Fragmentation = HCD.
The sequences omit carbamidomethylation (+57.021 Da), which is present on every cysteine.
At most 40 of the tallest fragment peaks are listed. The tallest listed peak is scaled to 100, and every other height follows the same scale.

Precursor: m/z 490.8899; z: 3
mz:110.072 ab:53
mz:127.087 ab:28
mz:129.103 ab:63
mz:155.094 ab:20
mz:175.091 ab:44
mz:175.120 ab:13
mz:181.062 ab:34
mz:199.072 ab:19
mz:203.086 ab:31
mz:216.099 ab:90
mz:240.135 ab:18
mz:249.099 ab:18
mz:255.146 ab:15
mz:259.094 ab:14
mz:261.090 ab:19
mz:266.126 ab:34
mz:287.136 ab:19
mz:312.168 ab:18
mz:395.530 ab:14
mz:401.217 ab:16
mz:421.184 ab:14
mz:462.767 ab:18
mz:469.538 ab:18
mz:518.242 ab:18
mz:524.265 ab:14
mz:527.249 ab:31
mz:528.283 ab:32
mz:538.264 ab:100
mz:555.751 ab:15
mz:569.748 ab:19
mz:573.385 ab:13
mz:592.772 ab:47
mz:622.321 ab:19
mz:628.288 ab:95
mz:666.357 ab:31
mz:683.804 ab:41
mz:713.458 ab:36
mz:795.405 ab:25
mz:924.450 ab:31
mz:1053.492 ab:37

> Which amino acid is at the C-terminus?
Valine [V].

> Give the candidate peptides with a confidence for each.
* SQAMEEEKPEGHV	99%

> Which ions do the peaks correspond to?
y2 = 255.146, y3 = 312.168, y5 = 538.264, y6 = 666.357, y7 = 795.405, y8 = 924.450, y9 = 1053.492, y9++ = 527.249, y10++ = 592.772, y11++ = 628.288, b2 = 216.099, b3 = 287.136, y9-H2O++ = 518.242, y12-NH3++ = 683.804, b2-NH3 = 199.072, internal-AM-CO = 175.091, internal-AM = 203.086, internal-EE = 259.094, internal-ME = 261.090, internal-PEGH = 421.184, imm H = 110.072